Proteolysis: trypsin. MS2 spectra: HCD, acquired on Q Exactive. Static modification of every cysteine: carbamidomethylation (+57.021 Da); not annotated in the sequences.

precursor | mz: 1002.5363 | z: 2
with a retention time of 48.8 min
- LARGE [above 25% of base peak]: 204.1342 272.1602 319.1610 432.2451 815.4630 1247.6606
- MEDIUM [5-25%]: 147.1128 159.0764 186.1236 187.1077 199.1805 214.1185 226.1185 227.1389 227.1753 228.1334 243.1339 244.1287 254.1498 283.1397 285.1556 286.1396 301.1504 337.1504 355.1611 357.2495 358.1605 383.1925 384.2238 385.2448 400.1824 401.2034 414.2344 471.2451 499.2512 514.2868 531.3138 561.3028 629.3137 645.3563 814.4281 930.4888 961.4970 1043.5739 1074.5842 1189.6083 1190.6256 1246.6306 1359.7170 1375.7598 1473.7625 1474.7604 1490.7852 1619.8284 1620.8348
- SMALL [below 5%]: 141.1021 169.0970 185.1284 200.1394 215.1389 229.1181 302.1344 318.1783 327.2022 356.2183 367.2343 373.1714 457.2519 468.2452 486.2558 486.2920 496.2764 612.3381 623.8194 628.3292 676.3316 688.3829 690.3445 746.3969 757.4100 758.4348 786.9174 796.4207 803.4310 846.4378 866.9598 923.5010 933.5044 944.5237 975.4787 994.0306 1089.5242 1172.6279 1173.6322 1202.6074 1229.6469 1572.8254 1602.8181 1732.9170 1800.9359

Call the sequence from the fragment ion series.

Precursor neutral mass is 2003.058 Da (m/z 1002.5363, charge state 2+).

In the y series, reading runs from the C-terminus and begins at water plus a proton (19.018):
y1 147.1128: +128.0950 = K
y2 204.1342: +57.0214 = G
y3 319.1610: +115.0268 = possibly D
y4 432.2451: +113.0841 = L/I
y5 531.3138: +99.0687 = V
y6 645.3563: +114.0425 = N
y7 758.4348: +113.0785 = L/I
y8 815.4630: +57.0282 = G
y9 930.4888: +115.0258 = D
y10 1043.5739: +113.0851 = L/I
y12 1247.6606: +204.0867 = a gap that could be F + G
y13 1375.7598: +128.0992 = K
y14 1490.7852: +115.0254 = D
y15 1619.8284: +129.0432 = E
y16 1732.9170: +113.0886 = L/I
Taking the last y ion from MH+ leaves 271.15 = a gap, not read here

b ladder from the N-terminus, baseline proton = 1.007:
b2 159.0764: +158.0691 = a gap that could be A + S, or G + T
b3 272.1602: +113.0838 = L/I
b4 385.2448: +113.0846 = L/I
b5 514.2868: +129.0420 = E
b6 629.3137: +115.0269 = D
b7 757.4100: +128.0963 = K
b8 814.4281: +57.0181 = G
b9 961.4970: +147.0689 = F
b10 1074.5842: +113.0872 = L/I
b11 1189.6083: +115.0241 = D
b12 1246.6306: +57.0223 = G
b13 1359.7170: +113.0864 = L/I
b14 1473.7625: +114.0455 = N
b15 1572.8254: +99.0629 = V
b17 1800.9359: +228.1105 = a gap that could be D + L/I, or E + V, or M + P
How far from the last b ion to MH+ minus water? 185.12 = a gap that could be G + K

These steps get as far as [158.0691 Da]LLEDKGFLDGLNVL[115.0268 Da]GK, leaving the gaps open. Each L may be isoleucine.

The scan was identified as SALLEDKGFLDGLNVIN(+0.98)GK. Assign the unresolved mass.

SA accounts for the 158.0691 gap (calc. 158.069).
N(+0.98) accounts for the 115.0268 gap (calc. 115.027).
Calculated mass 2003.058 Da; observed 2003.058 Da.

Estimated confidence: near certain, 99%
Ion assignments: 147.1128 is y1, 204.1342 is y2, 319.1610 is y3, 432.2451 is y4, 531.3138 is y5, 645.3563 is y6, 758.4348 is y7, 815.4630 is y8, 930.4888 is y9, 1043.5739 is y10, 1247.6606 is y12, 1375.7598 is y13, 688.3829 is y13++, 1490.7852 is y14, 1619.8284 is y15, 1732.9170 is y16, 866.9598 is y16++, 923.5010 is y17++, 159.0764 is b2, 272.1602 is b3, 385.2448 is b4, 514.2868 is b5, 629.3137 is b6, 757.4100 is b7, 814.4281 is b8, 961.4970 is b9, 1074.5842 is b10, 1189.6083 is b11, 1246.6306 is b12, 623.8194 is b12++, 1359.7170 is b13, 1473.7625 is b14, 1572.8254 is b15, 786.9174 is b15++, 1800.9359 is b17, 186.1236 is y2-H2O, 187.1077 is y2-NH3, 301.1504 is y3-H2O, 302.1344 is y3-NH3, 414.2344 is y4-H2O, 628.3292 is y6-NH3, 1172.6279 is y11-H2O, 1229.6469 is y12-H2O, 254.1498 is b3-H2O, 367.2343 is b4-H2O, 496.2764 is b5-H2O, 796.4207 is b8-H2O, 357.2495 is a4, 486.2920 is a5, 933.5044 is a9, 994.0306 is precursor-NH3++, 185.1284 is internal AL, 199.1805 is internal LL-CO, 200.1394 is internal LN-CO, 214.1185 is internal NV, 215.1389 is internal LE-CO, 227.1753 is internal LL, 228.1334 is internal LN, 229.1181 is internal LD, 243.1339 is internal LE, 244.1287 is internal DK, 285.1556 is internal GLN, 286.1396 is internal LDG, 318.1783 is internal GFL, 327.2022 is internal LNV, 355.1611 is internal EDK-H2O, 356.2183 is internal LLE, 358.1605 is internal LED, 373.1714 is internal EDK, 384.2238 is internal GLNV, 400.1824 is internal DGLN, 471.2451 is internal LLED, 486.2558 is internal LEDK, 1173.6322 is y11-H2O iso1, 1474.7604 is b14 iso1, 1620.8348 is y15 iso1